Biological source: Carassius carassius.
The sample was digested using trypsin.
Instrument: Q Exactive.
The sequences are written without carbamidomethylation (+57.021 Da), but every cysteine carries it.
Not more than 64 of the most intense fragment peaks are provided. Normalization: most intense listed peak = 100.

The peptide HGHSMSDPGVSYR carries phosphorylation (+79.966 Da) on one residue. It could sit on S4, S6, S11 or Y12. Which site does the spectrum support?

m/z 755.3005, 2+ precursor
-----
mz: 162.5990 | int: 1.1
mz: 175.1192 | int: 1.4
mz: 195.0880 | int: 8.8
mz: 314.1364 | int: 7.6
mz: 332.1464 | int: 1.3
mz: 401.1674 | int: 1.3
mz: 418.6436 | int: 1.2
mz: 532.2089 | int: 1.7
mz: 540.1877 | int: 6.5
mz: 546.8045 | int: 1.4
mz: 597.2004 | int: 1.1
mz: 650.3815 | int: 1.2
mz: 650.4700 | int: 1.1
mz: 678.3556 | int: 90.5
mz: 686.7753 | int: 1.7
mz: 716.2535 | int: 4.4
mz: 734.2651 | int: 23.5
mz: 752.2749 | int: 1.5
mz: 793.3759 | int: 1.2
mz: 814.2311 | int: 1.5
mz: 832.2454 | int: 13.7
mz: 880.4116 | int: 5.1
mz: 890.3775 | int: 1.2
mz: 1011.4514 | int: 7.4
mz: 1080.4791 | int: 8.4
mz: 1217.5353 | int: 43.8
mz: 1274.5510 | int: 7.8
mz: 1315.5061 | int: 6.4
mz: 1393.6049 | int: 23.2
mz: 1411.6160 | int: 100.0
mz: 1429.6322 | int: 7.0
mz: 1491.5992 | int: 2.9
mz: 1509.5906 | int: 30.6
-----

The modification is assigned to S4: HGHS[Phospho]MSDPGVSYR. y8 at 880.4116 and y9 at 1011.4514: consistent with S4, not with S6. The modification must be on S4, not on S11, to fit y6 at 678.3556, b7 at 832.2454 and y9 at 1011.4514. Putting the modification on S4 matches y6 at 678.3556, b7 at 832.2454 and y9 at 1011.4514; putting it on Y12 does not.

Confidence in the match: 99%
Ions assigned: {"y6": 678.36, "y11-98": 1217.54, "precursor": 1509.59, "b7-98": 734.27, "b7": 832.25, "b2": 195.09, "y10-98": 1080.48, "y12-98": 1274.55, "b3-18": 314.14, "y9": 1011.45, "y11": 1315.51, "y8": 880.41, "b5-98": 532.21, "y12(2+)": 686.78, "b7-18": 814.23, "y1": 175.12, "b4-98": 401.17, "b3": 332.15, "y7": 793.38}